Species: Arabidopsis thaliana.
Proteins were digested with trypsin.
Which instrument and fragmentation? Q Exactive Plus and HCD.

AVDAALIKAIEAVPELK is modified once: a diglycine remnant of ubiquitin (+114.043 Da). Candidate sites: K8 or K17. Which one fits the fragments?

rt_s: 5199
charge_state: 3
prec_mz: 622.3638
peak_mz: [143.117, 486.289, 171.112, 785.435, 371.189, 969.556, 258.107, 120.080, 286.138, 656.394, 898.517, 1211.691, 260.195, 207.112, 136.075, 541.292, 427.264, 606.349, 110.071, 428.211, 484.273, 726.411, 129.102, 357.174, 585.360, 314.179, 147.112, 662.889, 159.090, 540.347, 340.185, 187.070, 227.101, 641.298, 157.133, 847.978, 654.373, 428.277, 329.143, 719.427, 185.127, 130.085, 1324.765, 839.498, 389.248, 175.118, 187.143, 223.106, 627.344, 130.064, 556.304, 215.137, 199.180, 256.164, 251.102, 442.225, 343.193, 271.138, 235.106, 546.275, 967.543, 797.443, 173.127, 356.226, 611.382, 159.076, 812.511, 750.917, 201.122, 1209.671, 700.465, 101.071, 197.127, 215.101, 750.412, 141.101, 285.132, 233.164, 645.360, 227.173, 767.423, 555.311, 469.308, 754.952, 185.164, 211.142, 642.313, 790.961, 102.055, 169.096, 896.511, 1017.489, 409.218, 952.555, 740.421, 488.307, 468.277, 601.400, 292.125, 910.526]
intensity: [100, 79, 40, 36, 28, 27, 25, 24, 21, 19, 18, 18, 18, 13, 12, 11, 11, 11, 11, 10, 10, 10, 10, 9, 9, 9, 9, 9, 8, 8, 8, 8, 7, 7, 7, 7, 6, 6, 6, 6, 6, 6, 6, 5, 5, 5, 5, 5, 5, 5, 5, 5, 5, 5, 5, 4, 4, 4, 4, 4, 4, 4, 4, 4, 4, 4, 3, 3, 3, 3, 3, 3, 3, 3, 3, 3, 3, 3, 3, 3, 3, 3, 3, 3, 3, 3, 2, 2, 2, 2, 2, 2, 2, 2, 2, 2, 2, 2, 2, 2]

Looking at y4 at 486.289, y7 at 785.435 and y9 at 969.556, the match is with K8, not with K17. The modification is located at K8, i.e. AVDAALIK(+114.04)AIEAVPELK.

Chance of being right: 99%
Annotated peaks:
  102.055 immonium E
  129.102 y1-18
  130.085 y1-17
  143.117 a2
  147.112 y1
  157.133 internal AL-28
  159.076 internal DA-28
  171.112 b2
  185.127 internal AL
  187.070 internal DA
  197.127 internal VP
  199.180 internal LI-28
  215.101 internal VD
  227.101 internal PE
  227.173 internal LI
  256.164 internal AAL
  258.107 internal DAA
  260.195 y2
  286.138 b3
  314.179 internal K(+114.04)A
  340.185 internal PEL
  356.226 internal IK(+114.04)
  357.174 b4
  371.189 internal DAAL
  427.264 internal IK(+114.04)A
  428.211 b5
  468.277 y4-18
  469.308 internal LIK(+114.04)
  484.273 b9^2
  486.289 y4
  540.347 internal ALIK(+114.04)
  541.292 b6
  556.304 internal K(+114.04)AIE
  585.360 y5
  606.349 y10^2
  654.373 b7
  656.394 y6
  662.889 y11^2
  719.427 y12^2
  754.952 y13^2
  767.423 y7-18
  785.435 y7
  847.978 y15^2
  896.511 b8
  898.517 y8
  967.543 b9
  969.556 y9
  1209.671 b11
  1211.691 y10
  1324.765 y11